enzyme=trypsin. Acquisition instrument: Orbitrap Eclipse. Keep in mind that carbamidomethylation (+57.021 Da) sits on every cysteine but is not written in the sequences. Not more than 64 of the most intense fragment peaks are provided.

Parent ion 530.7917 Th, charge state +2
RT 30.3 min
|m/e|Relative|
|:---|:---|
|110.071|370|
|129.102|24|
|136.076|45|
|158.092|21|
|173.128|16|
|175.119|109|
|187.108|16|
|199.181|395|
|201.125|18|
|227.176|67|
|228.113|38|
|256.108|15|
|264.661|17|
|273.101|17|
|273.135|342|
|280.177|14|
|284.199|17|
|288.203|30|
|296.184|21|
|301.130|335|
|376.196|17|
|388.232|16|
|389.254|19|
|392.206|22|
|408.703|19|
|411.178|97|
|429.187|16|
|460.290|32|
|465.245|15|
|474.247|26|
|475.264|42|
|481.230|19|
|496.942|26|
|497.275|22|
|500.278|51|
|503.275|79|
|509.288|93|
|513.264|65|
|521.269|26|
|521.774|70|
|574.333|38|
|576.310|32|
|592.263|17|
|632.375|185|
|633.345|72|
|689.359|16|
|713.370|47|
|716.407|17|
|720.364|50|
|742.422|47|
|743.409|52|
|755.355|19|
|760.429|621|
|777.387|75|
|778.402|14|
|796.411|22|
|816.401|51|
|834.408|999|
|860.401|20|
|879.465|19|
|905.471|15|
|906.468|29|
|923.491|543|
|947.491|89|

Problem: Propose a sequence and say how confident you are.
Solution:
1. IIGGSGTSAAAR, probability 99%

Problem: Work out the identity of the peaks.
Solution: 158.092 is y1-NH3, 175.119 is y1, 199.181 is a2, 227.176 is b2, 284.199 is b3, 388.232 is y4, 408.703 is y10-H2O 2+, 465.245 is y11-H2O 2+, 474.247 is y11 2+, 475.264 is y5, 576.310 is y6, 720.364 is y8, 777.387 is y9, 816.401 is y10-H2O, 834.408 is y10, 947.491 is y11
Looks chimeric with: HYQTAATLR, charge 2, m/z 530.78; its peaks: 288.203 is y2, 301.130 is b2, 389.254 is y3, 429.187 is b3, 460.290 is y4, 632.375 is y6, 760.429 is y7, 923.491 is y8